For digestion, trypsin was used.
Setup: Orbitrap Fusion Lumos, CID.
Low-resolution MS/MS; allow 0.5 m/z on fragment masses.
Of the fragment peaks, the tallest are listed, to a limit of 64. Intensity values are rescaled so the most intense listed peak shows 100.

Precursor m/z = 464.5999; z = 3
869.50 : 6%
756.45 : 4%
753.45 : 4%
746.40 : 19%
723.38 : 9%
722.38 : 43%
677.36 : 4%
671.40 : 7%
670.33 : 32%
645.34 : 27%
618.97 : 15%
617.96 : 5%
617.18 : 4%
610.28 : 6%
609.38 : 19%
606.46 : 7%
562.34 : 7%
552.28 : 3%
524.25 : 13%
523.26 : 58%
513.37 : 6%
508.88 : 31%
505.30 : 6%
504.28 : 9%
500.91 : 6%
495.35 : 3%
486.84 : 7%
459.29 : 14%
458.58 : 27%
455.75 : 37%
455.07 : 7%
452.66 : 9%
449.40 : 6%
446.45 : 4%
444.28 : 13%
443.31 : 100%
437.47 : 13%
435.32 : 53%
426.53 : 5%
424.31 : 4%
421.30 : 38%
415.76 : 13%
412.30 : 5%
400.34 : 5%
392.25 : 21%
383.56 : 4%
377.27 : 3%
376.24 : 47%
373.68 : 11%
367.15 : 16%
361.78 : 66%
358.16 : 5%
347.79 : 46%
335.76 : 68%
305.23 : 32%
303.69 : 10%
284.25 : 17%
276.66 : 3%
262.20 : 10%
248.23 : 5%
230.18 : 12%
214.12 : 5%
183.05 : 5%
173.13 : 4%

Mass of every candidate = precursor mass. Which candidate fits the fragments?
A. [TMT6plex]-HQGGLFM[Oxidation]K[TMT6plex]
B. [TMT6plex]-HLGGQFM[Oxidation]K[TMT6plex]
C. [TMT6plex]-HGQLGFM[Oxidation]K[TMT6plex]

A
The counts of b and y ions that match are 20 for A, 12 for B and 15 for C.

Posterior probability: 99%
Matched peaks: {"248.23": "b2^2", "262.20": "y2^2", "276.66": "b3^2", "305.23": "b4^2", "335.76": "y3^2", "361.78": "b5^2", "367.15": "b1", "376.24": "y1", "377.27": "y1 13C", "392.25": "y4^2", "435.32": "b6^2", "449.40": "y6^2", "458.58": "precursor-H2O^3", "495.35": "b2", "508.88": "b7^2", "513.37": "y7^2", "523.26": "y2", "552.28": "b3", "609.38": "b4", "610.28": "b4 13C", "670.33": "y3", "671.40": "y3 13C", "722.38": "b5", "723.38": "b5 13C", "869.50": "b6"}